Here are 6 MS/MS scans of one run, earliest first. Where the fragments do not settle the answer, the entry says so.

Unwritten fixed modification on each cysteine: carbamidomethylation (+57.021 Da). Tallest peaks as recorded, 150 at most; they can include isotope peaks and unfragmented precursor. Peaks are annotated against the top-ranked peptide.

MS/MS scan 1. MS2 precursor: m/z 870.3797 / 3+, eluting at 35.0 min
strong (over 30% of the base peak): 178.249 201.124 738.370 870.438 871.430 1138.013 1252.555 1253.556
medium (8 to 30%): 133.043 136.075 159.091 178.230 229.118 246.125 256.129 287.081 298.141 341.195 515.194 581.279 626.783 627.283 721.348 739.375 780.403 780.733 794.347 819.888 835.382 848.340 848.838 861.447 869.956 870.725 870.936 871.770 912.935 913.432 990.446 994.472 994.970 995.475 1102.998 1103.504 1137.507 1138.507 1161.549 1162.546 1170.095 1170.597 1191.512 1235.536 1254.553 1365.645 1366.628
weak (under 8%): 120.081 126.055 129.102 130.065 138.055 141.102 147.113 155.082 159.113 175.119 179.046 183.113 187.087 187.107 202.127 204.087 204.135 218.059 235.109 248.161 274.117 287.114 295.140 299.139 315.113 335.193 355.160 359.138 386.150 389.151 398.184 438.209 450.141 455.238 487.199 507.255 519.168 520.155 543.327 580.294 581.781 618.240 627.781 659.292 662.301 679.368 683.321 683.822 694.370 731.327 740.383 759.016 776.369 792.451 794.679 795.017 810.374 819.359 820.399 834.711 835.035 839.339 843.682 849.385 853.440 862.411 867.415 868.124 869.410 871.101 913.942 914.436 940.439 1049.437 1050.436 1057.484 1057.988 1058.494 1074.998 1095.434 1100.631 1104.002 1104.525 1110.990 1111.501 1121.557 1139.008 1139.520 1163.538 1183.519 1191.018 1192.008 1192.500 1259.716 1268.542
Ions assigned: -
First choice: unassigned
Measured neutral mass: 2608.117 Da

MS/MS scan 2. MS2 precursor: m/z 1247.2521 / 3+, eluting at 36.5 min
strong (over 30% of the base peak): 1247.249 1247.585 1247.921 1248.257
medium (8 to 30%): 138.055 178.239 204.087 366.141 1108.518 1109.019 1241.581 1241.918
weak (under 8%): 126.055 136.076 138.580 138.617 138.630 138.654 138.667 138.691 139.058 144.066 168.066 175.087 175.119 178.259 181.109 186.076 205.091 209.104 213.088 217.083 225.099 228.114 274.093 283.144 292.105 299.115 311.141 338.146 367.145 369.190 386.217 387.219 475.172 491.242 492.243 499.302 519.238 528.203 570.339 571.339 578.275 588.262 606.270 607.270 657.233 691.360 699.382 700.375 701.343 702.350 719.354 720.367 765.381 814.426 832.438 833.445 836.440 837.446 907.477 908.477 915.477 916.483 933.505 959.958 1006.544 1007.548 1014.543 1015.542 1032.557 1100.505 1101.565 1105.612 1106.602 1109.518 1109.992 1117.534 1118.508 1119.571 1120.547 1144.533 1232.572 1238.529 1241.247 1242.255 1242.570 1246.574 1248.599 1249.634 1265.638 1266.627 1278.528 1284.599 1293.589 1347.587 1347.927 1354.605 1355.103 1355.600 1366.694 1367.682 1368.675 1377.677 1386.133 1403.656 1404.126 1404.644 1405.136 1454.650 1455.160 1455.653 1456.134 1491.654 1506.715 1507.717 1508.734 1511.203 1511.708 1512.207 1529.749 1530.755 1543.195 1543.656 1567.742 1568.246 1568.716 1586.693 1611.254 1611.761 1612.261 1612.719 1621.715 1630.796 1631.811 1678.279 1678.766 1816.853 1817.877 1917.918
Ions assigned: 175.119 y1, 386.217 y3, 499.302 y4, 570.339 y5, 699.382 y6, 836.440 y7, 907.477 y8, 1006.544 y9, 1105.612 y10, 1265.638 y11, 1366.694 y12, 1529.749 y13, 765.381 y13 2+, 1630.796 y14, 1816.853 y16, 1917.918 y17, 1117.534 y19 2+, 1354.605 y23 2+, 1404.126 y24 2+, 1454.650 y25 2+, 1511.203 y26 2+, 1567.742 y27 2+, 1611.254 y28 2+, 311.141 b2, 519.238 b4, 606.270 b5, 719.354 b6, 832.438 b7, 1032.557 b9, 1119.571 b10, 1377.677 b12, 1506.715 b13, 369.190 y3-NH3, 1108.518 y19-H2O 2+, 588.262 b5-H2O, 701.343 b6-H2O, 814.426 b7-H2O, 915.477 b8-H2O, 1014.543 b9-H2O, 1101.565 b10-H2O, 1612.719 b28-NH3 2+, 283.144 a2, 491.242 a4, 578.275 a5, 691.360 a6, 1241.247 precursor-H2O 3+, 1247.249 precursor 3+, 181.109 internal AH-CO, 209.104 internal AH, 217.083 internal SE, 225.099 internal HS, 338.146 internal AHE, 475.172 internal SEEE, 136.076 Imm-Y, 387.219 y3 isotope, 492.243 a4 isotope, 571.339 y5 isotope, 607.270 b5 isotope, 702.350 b6-H2O isotope, 833.445 b7 isotope, 837.446 y7 isotope, 908.477 y8 isotope, 916.483 b8-H2O isotope, 1007.548 y9 isotope, 1015.542 b9-H2O isotope, 1109.019 y19-H2O 2+ isotope, 1109.518 y19-H2O 2+ 2nd isotope, 1241.581 precursor-H2O 3+ isotope, 1241.918 precursor-H2O 3+ 2nd isotope, 1242.255 precursor-H2O 3+ 3rd isotope, 1247.585 precursor 3+ isotope, 1247.921 precursor 3+ 2nd isotope, 1248.257 precursor 3+ 3rd isotope, 1355.103 y23 2+ isotope, 1355.600 y23 2+ 2nd isotope, 1455.160 y25 2+ isotope, 1455.653 y25 2+ 2nd isotope, 1507.717 b13 isotope, 1511.708 y26 2+ isotope, 1512.207 y26 2+ 2nd isotope, 1530.755 y13 isotope, 1568.246 y27 2+ isotope, 1611.761 y28 2+ isotope, 1612.261 y28 2+ 2nd isotope, 1631.811 y14 isotope
First choice: YFAHSILTVSEEEW[Oxidation]NTGETYTCVVAHEALPNR, more likely than not
Measured neutral mass: 3738.734 Da

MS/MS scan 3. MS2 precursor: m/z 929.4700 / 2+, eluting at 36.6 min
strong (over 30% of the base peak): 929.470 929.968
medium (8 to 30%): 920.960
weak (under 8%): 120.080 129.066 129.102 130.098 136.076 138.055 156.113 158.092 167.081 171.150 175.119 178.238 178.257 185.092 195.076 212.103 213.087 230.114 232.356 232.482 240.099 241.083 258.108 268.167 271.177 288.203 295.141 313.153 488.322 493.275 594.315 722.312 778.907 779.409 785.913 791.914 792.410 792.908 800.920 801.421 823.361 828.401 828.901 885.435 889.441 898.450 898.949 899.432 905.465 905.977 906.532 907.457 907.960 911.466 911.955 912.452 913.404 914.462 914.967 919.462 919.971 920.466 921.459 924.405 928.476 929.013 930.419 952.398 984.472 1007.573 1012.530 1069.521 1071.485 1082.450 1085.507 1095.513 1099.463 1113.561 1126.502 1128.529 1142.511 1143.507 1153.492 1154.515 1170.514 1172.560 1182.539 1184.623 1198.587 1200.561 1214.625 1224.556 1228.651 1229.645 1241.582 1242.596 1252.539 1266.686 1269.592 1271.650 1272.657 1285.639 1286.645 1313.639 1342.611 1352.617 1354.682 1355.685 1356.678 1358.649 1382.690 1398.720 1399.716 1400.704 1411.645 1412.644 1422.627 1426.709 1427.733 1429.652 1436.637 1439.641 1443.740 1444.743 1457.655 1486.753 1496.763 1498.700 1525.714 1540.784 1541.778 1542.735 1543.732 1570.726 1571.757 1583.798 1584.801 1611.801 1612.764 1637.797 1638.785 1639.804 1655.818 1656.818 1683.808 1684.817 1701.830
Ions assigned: -
First choice: unknown
Measured neutral mass: 1856.925 Da

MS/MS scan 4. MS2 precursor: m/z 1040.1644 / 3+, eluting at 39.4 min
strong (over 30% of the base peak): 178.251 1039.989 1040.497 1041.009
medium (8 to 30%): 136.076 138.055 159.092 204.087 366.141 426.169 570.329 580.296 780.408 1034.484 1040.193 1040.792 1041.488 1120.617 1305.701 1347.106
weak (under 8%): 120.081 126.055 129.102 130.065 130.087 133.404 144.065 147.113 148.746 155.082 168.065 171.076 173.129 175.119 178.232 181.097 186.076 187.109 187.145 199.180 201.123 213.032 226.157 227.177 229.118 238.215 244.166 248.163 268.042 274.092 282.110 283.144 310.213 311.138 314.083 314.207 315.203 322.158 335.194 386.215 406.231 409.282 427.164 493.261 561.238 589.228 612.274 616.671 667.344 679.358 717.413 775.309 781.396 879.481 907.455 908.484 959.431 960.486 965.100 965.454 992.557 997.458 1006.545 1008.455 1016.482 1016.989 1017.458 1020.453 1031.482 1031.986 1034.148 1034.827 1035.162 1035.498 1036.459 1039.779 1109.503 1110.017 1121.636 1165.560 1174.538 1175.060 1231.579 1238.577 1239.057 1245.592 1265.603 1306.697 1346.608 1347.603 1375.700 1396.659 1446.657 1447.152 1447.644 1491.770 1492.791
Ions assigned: 175.119 y1, 386.215 y3, 570.329 y5, 1006.545 y9, 1016.482 y18 2+, 1109.503 y19 2+, 1238.577 y21 2+, 1346.608 y23 2+, 1446.657 y25 2+, 227.177 b2, 310.213 b3-H2O, 409.282 b4-H2O, 199.180 a2, 1034.148 precursor-H2O 3+, 314.207 internal LTV, 136.076 Imm-Y, 159.092 Imm-W, 1016.989 y18 2+ isotope, 1034.484 precursor-H2O 3+ isotope, 1034.827 precursor-H2O 3+ 2nd isotope, 1035.162 precursor-H2O 3+ 3rd isotope, 1347.106 y23 2+ isotope, 1347.603 y23 2+ 2nd isotope, 1447.152 y25 2+ isotope, 1447.644 y25 2+ 2nd isotope
First choice: ILTVSEEEWNTGETYTCVVAHEALPNR, highly likely
Formula: C135H208N36O47S
Explained intensity: 19%
Measured neutral mass: 3117.471 Da
Order taken from the database: T3-V4, S5-E6, N10-V18, V19-E22, A23-L24, P25-N26

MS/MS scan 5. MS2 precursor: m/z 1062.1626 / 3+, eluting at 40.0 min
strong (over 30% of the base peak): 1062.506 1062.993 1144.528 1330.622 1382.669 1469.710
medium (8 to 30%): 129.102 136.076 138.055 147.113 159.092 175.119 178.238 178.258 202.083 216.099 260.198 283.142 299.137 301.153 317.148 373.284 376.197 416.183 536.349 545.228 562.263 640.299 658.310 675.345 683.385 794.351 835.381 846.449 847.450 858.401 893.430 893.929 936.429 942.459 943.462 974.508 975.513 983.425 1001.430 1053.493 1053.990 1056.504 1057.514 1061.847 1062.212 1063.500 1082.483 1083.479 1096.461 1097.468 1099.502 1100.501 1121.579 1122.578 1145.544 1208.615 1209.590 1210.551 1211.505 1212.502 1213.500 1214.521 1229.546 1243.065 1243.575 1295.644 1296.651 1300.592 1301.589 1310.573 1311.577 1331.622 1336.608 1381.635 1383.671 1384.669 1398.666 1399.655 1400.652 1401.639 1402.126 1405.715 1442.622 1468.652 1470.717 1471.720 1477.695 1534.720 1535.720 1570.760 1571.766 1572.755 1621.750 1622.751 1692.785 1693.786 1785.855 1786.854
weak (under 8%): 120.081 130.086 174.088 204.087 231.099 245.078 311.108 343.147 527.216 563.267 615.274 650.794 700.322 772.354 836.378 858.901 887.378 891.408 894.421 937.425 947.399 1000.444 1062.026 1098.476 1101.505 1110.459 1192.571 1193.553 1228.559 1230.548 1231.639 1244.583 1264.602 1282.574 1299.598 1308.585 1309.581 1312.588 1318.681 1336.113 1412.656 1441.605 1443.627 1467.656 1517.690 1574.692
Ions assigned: 147.113 y1, 260.198 y2, 373.284 y3, 536.349 y4, 683.385 y5, 846.449 y6, 974.508 y7, 1121.579 y8, 1208.615 y9, 1295.644 y10, 1382.669 y11, 1469.710 y12, 1570.760 y13, 1785.855 y15, 893.430 y15 2+, 202.083 b2, 301.153 b3, 416.183 b4, 545.228 b5, 658.310 b6, 772.354 b7, 887.378 b8, 1001.430 b9, 1100.501 b10, 1229.546 b11, 1300.592 b12, 1399.655 b13, 129.102 y1-H2O, 130.086 y1-NH3, 1231.639 y10-CH4SO, 1318.681 y11-CH4SO, 1405.715 y12-CH4SO, 283.142 b3-H2O, 527.216 b5-H2O, 640.299 b6-H2O, 983.425 b9-H2O, 1082.483 b10-H2O, 1282.574 b12-H2O, 1381.635 b13-H2O, 174.088 a2, 1056.504 precursor-NH3 3+, 216.099 internal SQ, 245.078 internal DE, 299.137 internal SQT-H2O, 311.108 internal YM[Oxidation], 317.148 internal SQT, 120.081 Imm-F, 136.076 Imm-Y, 847.450 y6 isotope, 893.929 y15 2+ isotope, 975.513 y7 isotope, 1083.479 b10-H2O isotope, 1101.505 b10 isotope, 1122.578 y8 isotope, 1230.548 b11 isotope, 1296.651 y10 isotope, 1301.589 b12 isotope, 1383.671 y11 isotope, 1384.669 y11 2nd isotope, 1400.652 b13 isotope, 1470.717 y12 isotope, 1471.720 y12 2nd isotope, 1571.766 y13 isotope, 1786.854 y15 isotope
First choice: NSVDELNN[Deamidated]NVEAVSQTSSSSFQYM[Oxidation]YLLK, about even; alternatively NSVDELNNNVEAVSQTSSSSFQYM[Oxidation]YLLK selected as M+1, less likely; alternatively NSVDELNNN[Deamidated]VEAVSQTSSSSFQYM[Oxidation]YLLK, less likely
Measured neutral mass: 3183.466 Da

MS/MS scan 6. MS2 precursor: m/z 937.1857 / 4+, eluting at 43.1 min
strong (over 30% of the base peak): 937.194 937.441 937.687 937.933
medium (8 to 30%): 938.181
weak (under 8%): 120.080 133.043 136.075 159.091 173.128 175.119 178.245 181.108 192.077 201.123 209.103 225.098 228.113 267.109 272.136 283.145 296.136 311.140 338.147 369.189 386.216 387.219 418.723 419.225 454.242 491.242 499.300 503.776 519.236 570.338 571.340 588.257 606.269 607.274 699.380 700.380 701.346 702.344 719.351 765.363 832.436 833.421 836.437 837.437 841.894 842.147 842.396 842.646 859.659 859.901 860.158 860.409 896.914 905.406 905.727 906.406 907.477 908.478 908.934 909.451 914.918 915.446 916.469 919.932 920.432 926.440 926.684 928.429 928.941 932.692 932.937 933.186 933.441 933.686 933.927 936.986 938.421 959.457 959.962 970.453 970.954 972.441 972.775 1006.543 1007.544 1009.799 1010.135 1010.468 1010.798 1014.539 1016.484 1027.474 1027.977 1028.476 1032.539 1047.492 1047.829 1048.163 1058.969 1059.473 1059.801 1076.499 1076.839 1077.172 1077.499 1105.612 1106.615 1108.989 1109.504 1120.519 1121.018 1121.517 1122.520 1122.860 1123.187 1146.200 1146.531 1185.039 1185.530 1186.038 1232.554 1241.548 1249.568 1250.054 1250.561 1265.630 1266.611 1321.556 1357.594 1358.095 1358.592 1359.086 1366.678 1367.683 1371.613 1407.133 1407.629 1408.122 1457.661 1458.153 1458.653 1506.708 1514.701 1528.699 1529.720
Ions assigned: 175.119 y1, 386.216 y3, 499.300 y4, 570.338 y5, 699.380 y6, 836.437 y7, 418.723 y7 2+, 907.477 y8, 454.242 y8 2+, 1006.543 y9, 503.776 y9 2+, 1105.612 y10, 1265.630 y11, 1366.678 y12, 908.934 y16 2+, 959.457 y17 2+, 1016.484 y18 2+, 1185.039 y20 2+, 1249.568 y21 2+, 1357.594 y23 2+, 905.406 y23 3+, 1407.133 y24 2+, 1457.661 y25 2+, 1009.799 y26 3+, 1047.492 y27 3+, 1076.499 y28 3+, 841.894 y29 4+, 859.659 y30 4+, 311.140 b2, 519.236 b4, 606.269 b5, 719.351 b6, 832.436 b7, 1528.699 b13, 914.918 b15 2+, 1108.989 b19 2+, 272.136 y2-NH3, 369.189 y3-NH3, 588.257 b5-H2O, 701.346 b6-H2O, 1014.539 b9-H2O, 906.406 b15-NH3 2+, 283.145 a2, 491.242 a4, 932.692 precursor-H2O 4+, 932.937 precursor-NH3 4+, 937.194 precursor 4+, 173.128 internal SI-CO, 181.108 internal AH-CO, 201.123 internal SI, 209.103 internal AH, 225.098 internal HS, 267.109 internal HE, 296.136 internal AHS, 338.147 internal AHE, 120.080 Imm-F, 133.043 Imm-C(cam), 136.075 Imm-Y, 159.091 Imm-W, 387.219 y3 isotope, 419.225 y7 2+ isotope, 571.340 y5 isotope, 607.274 b5 isotope, 700.380 y6 isotope, 702.344 b6-H2O isotope, 837.437 y7 isotope, 842.147 y29 4+ isotope, 842.396 y29 4+ 2nd isotope, 842.646 y29 4+ 3rd isotope, 908.478 y8 isotope, 933.186 precursor-NH3 4+ isotope, 933.441 precursor-NH3 4+ 2nd isotope, 933.686 precursor-NH3 4+ 3rd isotope, 937.441 precursor 4+ isotope, 937.687 precursor 4+ 2nd isotope, 937.933 precursor 4+ 3rd isotope, 959.962 y17 2+ isotope, 1007.544 y9 isotope, 1010.135 y26 3+ isotope, 1010.468 y26 3+ 2nd isotope, 1010.798 y26 3+ 3rd isotope, 1047.829 y27 3+ isotope, 1048.163 y27 3+ 2nd isotope, 1076.839 y28 3+ isotope, 1077.172 y28 3+ 2nd isotope, 1077.499 y28 3+ 3rd isotope, 1106.615 y10 isotope, 1358.095 y23 2+ isotope, 1358.592 y23 2+ 2nd isotope, 1359.086 y23 2+ 3rd isotope, 1367.683 y12 isotope, 1407.629 y24 2+ isotope, 1408.122 y24 2+ 2nd isotope, 1458.153 y25 2+ isotope, 1458.653 y25 2+ 2nd isotope
First choice: YFAHSILTVSEEEWNTGETYTCVVAHEALPNR + a sodium ion in place of a proton (+21.982 Da) (site open), highly likely
Measured neutral mass: 3744.714 Da

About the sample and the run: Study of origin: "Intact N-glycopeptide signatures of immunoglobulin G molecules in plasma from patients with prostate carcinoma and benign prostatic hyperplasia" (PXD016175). The origin of the sample is Homo sapiens. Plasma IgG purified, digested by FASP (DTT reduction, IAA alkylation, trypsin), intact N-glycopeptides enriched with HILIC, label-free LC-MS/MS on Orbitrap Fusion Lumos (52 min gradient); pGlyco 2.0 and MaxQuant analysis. The sample: material: blood plasma, purified IgG; clinical group: benign prostatic hyperplasia; extract: HILIC N-glycopeptide enrichment. Enzymatic digestion was performed using trypsin. These are HCD spectra acquired on Orbitrap Fusion Lumos.